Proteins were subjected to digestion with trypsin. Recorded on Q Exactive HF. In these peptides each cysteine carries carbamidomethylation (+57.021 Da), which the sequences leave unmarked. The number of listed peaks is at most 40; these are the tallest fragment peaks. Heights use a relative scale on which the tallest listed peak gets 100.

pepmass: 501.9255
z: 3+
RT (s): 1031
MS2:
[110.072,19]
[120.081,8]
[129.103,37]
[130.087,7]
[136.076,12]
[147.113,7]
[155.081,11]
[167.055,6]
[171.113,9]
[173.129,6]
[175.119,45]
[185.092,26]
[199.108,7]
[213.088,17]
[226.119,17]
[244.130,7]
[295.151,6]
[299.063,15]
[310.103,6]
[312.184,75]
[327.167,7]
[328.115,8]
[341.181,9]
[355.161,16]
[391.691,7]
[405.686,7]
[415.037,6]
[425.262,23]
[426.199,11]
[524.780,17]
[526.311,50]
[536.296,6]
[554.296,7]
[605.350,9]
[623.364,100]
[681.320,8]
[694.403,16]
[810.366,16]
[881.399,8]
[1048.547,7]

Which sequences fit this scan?
DPDKPGAEAPTIHR
Reliability: 0.99
Also possible: none

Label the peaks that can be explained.
Imm-H at 110.072, internal PG at 155.081, internal PT-CO at 171.113, y1 at 175.119, a2 at 185.092, internal PT at 199.108, b2 at 213.088, internal PGA at 226.119, internal DK at 244.130, y2-NH3 at 295.151, b3-H2O at 310.103, y5^2 at 312.184, b3 at 328.115, internal PDK at 341.181, internal PGAE at 355.161, b8^2 at 405.686, y3 at 425.262, internal PGAEA at 426.199, y10^2 at 524.780, y4 at 526.311, y5-H2O at 605.350, y5 at 623.364, b7 at 681.320, y6 at 694.403, b8 at 810.366, b9 at 881.399, y10 at 1048.547

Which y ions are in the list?
y1, y3, y4, y5, y6 and y10.